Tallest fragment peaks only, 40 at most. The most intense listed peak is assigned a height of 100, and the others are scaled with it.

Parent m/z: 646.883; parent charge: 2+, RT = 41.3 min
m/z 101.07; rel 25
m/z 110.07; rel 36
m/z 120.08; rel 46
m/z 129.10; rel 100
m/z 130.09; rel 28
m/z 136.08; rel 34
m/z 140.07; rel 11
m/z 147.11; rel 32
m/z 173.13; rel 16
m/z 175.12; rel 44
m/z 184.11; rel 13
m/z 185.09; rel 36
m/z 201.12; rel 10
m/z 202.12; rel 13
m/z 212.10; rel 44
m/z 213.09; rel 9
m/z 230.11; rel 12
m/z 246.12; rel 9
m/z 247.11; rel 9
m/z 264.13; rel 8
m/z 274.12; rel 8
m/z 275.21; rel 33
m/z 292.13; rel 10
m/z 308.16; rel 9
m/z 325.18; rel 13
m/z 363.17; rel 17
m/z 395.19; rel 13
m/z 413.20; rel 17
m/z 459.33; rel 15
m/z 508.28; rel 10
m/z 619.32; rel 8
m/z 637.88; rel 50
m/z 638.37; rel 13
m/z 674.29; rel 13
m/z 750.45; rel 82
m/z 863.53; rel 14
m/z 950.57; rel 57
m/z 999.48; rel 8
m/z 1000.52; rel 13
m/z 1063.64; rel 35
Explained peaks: 147.11 y1, 275.21 y2, 459.33 y4, 750.45 y6, 863.53 y7, 950.57 y8, 230.11 b2, 129.10 y1-H2O, 130.09 y1-NH3, 212.10 b2-H2O, 213.09 b2-NH3, 325.18 b3-H2O, 413.20 b4-NH3, 101.07 a1, 202.12 a2, 638.37 parent-NH3^2, 173.13 LS-CO internal, 201.12 LS internal, 264.13 YQ-CO internal, 292.13 YQ internal, 363.17 YQA internal, 136.08 imm(Y)
Peptide candidates:
1. QTLSIYQALKK 99%
Modified residues: none
Molecular formula: C59H101N15O17
Protein's organism: Homo sapiens
Precursor neutral mass: 1291.751 Da
Order not fixed by the main ion series: Q1-T2, Y6-Q7, A8-L9

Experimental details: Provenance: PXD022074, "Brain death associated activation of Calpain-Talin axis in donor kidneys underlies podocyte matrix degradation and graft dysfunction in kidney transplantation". Origin (species): Homo sapiens. Experimental condition: run type: fraction series; material: kidney cortex biopsy, pooled; fraction: gel slice 06. Protein cleavage by trypsin. Mass spectrometer used: Q Exactive HF.